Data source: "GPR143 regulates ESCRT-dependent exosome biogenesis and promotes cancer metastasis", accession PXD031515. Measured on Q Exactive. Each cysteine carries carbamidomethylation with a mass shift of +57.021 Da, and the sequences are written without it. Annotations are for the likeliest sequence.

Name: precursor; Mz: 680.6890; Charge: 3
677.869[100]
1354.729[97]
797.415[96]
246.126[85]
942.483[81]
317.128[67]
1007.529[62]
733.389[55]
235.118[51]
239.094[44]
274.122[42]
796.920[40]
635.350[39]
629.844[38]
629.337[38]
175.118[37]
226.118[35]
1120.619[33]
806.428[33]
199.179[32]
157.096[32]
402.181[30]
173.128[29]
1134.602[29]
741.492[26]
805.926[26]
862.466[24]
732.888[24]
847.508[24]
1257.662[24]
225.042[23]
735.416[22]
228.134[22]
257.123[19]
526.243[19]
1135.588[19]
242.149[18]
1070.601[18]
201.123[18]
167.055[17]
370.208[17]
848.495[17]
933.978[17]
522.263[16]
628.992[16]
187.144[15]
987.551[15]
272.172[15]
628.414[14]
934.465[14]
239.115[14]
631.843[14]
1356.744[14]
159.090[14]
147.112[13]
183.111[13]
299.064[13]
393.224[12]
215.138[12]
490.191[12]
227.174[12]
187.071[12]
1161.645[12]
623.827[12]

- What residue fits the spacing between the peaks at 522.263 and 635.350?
  The two peaks differ by 113.087; this matches leucine or isoleucine (L/I), residue mass 113.084.

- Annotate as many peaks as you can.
  157.096 = b2, 175.118 = y1, 226.118 = internal QP, 235.118 = internal PH, 242.149 = internal LQ, 246.126 = internal CL-28, 257.123 = internal QQ, 274.122 = internal CL, 317.128 = b3, 370.208 = internal LQQ, 393.224 = y3, 402.181 = internal CLQ, 522.263 = y4, 629.337 = y10^2, 629.844 = y10^2 isotope, 635.350 = y5, 677.869 = y11^2, 732.888 = y12-18^2, 733.389 = y12-17^2, 796.920 = y13-18^2, 797.415 = y13-17^2, 805.926 = y13^2, 806.428 = y13^2 isotope, 847.508 = y7, 862.466 = y14^2, 933.978 = y15-17^2, 934.465 = y15-17^2 isotope, 942.483 = y15^2, 1007.529 = y8, 1120.619 = y9, 1257.662 = y10, 1354.729 = y11

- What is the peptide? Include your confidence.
  GVCLQQPHLCLVLEFAR - very high

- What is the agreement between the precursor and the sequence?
  The m/z should be 680.6888 in theory, so the error is +0.3 ppm.